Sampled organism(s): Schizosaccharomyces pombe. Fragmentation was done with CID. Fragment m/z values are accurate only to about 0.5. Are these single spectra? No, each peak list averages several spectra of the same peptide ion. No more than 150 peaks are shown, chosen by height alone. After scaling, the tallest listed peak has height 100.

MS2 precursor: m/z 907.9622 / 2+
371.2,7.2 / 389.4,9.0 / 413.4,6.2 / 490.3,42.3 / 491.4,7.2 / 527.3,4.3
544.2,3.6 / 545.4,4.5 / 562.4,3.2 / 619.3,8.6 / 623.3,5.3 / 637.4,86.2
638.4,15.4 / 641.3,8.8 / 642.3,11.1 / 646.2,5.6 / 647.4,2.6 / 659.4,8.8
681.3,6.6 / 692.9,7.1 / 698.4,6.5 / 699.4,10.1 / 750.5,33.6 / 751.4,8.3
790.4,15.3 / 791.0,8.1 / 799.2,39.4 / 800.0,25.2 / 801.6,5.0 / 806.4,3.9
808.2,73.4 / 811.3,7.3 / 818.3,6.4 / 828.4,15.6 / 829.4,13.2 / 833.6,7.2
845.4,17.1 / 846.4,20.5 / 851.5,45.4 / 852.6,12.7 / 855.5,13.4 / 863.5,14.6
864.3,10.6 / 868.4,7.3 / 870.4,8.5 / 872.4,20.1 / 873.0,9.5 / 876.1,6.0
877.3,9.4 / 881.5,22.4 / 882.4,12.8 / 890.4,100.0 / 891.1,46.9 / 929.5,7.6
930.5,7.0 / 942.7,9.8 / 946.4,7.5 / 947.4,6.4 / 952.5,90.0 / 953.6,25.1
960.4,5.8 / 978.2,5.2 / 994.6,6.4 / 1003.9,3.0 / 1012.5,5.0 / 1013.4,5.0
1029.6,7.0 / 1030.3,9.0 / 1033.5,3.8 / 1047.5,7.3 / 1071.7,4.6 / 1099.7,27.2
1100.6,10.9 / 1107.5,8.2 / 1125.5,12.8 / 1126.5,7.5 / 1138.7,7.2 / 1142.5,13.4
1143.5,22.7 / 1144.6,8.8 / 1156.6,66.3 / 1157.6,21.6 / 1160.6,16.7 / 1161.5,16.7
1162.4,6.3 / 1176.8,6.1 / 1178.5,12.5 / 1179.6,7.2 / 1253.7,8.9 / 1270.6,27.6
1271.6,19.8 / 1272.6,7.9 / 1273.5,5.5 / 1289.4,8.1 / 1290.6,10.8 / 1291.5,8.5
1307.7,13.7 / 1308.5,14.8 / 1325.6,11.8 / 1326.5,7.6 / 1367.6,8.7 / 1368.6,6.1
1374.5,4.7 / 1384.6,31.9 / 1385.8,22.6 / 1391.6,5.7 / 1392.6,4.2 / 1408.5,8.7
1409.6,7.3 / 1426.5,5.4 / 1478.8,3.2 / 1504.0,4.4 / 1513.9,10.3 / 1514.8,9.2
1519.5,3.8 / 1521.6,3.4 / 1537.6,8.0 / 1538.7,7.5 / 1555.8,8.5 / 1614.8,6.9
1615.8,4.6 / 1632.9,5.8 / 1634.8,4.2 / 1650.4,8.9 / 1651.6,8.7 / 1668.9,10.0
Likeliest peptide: SLTENNGFTTLFTELK (99%)
Modified residues: none
Formula: C81H127N19O28
Theoretical neutral mass: 1813.9098 Da
Matched intensity: 54%
Protein match: PX domain-containing protein C1450.12 (SPCC1450.12, Q9Y7N9)
Position in protein: 356-371
Peaks accounted for:
371.2 → y3-18
389.4 → y3
490.3 → y4
491.4 → y4+i
527.3 → b5-18
545.4 → b5
637.4 → y5
638.4 → y5+i
641.3 → b6-18
642.3 → b6-17
659.4 → b6
692.9 → y12(2+)
698.4 → b7-18
699.4 → b7-17
750.5 → y6
751.4 → y6+i
808.2 → y14(2+)
845.4 → b8-18
846.4 → b8-17
851.5 → y7
852.6 → y7+i
863.5 → b8
946.4 → b9-18
952.5 → y8
953.6 → y8+i
1047.5 → b10-18
1099.7 → y9
1100.6 → y9+i
1138.7 → y10-18
1156.6 → y10
1157.6 → y10+i
1160.6 → b11-18
1161.5 → b11-17
1162.4 → b11-17+i
1178.5 → b11
1179.6 → b11+i
1253.7 → y11-17
1270.6 → y11
1271.6 → y11+i
1307.7 → b12-18
1325.6 → b12
1326.5 → b12+i
1384.6 → y12
1513.9 → y13
1514.8 → y13+i
1555.8 → b14
1614.8 → y14
1615.8 → y14+i
1668.9 → b15